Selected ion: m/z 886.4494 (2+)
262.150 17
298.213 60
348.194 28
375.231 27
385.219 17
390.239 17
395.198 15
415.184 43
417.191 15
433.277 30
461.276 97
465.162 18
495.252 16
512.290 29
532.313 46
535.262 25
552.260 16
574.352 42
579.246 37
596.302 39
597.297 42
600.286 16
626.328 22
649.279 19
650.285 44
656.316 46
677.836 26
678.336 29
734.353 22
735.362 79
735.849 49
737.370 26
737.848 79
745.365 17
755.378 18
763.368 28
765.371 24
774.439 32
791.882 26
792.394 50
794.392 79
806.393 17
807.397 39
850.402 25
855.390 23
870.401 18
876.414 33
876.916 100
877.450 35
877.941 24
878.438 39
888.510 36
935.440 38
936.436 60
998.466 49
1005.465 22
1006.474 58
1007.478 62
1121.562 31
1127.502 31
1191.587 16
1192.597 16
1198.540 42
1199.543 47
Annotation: y2 262.150, y3 375.231, y4 512.290, y5 626.328, y6 755.378, y7 870.401, y8 998.466, y9 1127.502, y10 1198.540, y11++ 656.316, y12++ 737.848, y13++ 794.392, b3 298.213, b4 461.276, b5 574.352, b7 774.439, y6-H2O 737.370, a4 433.277, p-H2O++ 877.450, p-NH3++ 877.941, LLY internal 390.239, p-NH3++ isotope 878.438, y10 isotope 1199.543
Rank 1: ALLYLAEQDENHISR
Assignment confidence: high, 99%
Calculated mass: 1770.8901 Da | Bond coverage: 12 of 14 | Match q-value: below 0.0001 | Residues the ladder does not order: A1-L2, S14-R15

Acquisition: The sample under study is from Flavobacterium sp. F52. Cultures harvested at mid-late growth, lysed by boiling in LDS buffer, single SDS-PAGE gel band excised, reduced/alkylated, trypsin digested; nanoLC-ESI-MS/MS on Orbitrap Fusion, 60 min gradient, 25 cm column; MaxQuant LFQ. Experimental condition: strain: DSM2064 (UW101); material: whole cells; medium: minimal A medium with xyloglucan. Proteins were subjected to digestion with trypsin. Measured on Orbitrap Fusion.